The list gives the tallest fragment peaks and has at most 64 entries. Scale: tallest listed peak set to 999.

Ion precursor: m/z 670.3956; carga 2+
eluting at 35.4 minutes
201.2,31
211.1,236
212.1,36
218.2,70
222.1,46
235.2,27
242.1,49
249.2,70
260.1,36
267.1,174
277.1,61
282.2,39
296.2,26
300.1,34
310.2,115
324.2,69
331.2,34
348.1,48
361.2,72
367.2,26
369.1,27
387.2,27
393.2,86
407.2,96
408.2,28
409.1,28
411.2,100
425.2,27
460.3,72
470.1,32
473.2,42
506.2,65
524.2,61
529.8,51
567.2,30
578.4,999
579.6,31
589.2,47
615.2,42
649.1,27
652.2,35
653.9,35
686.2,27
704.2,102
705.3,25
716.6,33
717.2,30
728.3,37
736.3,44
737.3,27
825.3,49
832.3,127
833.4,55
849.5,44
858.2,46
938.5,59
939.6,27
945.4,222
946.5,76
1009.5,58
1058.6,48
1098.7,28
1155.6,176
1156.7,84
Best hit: AIPIIKDEELAK (prob. 99%)
Formula: C61H106N14O19 | Error: +0.6 ppm | Intensity explained: 52% | Bond coverage: 9 of 11 | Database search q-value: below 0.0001 | Organism: Bacillus subtilis | Measured neutral mass: 1338.777 Da | Order not shown by the fragments: A1-I2, A11-K12
Matched peaks: 578.4 (y_10^2) | 945.4 (y_8) | 1155.6 (y_10) | 832.3 (y_7) | 310.2 (b_6-NH3^2 or b_6-H2O^2) | 704.2 (y_6) | 1156.7 (y_10 isotope) | 946.5 (y_8 isotope) | 460.3 (y_4) | 218.2 (y_2) | 1009.5 (b_9) | 833.4 (y_7 isotope) | 529.8 (y_9^2) | 1058.6 (y_9) | 589.2 (y_5) | 473.2 (y_8^2) | 282.2 (b_3) | 331.2 (y_3) | 367.2 (a_4) | 705.3 (y_6 isotope)

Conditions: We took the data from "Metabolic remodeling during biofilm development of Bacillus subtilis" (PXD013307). The sample under study is from Bacillus subtilis subsp. subtilis NCIB 3610 = ATCC 6051 = DSM 10. Sample details: strain: NCIB 3610; material: pellicle biofilm cells; time: 32 h. The peptides come from proteins digested with trypsin. Fragmentation | HCD. The fragment scans are low resolution (about ±0.5 m/z).